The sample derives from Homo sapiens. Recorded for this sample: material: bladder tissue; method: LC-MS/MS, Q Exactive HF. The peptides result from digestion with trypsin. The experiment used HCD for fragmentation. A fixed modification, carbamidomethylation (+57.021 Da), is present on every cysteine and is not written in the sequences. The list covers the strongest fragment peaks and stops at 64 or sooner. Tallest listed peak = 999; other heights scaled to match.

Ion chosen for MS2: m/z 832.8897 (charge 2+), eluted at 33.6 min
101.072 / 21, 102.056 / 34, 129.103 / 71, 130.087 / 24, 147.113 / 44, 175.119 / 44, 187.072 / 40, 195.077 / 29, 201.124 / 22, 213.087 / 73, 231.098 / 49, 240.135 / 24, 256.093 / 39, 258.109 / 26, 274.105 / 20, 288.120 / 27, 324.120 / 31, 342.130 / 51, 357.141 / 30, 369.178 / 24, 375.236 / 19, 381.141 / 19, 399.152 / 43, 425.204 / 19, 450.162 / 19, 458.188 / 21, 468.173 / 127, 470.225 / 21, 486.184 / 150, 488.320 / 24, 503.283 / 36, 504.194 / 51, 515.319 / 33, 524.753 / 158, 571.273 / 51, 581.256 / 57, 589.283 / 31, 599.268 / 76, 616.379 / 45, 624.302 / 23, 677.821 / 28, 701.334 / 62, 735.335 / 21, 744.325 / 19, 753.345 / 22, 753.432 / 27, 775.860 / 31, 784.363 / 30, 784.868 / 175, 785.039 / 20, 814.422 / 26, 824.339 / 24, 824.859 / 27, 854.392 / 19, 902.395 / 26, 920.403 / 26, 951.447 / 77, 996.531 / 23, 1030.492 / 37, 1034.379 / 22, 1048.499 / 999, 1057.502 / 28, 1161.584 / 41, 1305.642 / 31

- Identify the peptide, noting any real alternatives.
  ETEGSIPPTETSMSAK [firm, 99%]

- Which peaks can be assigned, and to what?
  102.056: a1+
129.103: y1-H2O+
130.087: y1-NH3+
147.113: y1+
187.072: internal-EG
201.124: y2-NH3+
213.087: b2-H2O+
231.098: b2+
256.093: internal-EGS-H2O
274.105: internal-EGS
288.120: internal-TEG
342.130: b3-H2O+
399.152: b4-H2O+
425.204: internal-PPTE
486.184: b5-H2O+
504.194: b5+
524.753: y10++
599.268: b6-H2O+
624.302: y6+
735.335: y7-H2O+
753.345: y7+
854.392: y8+
951.447: y9+
1030.492: y10-H2O+
1048.499: y10+
1161.584: y11+
1305.642: y13+

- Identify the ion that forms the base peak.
  The peak at m/z 1048.499 is assigned to y10+, which represents the last 10 residues (PPTETSMSAK), charge 1+.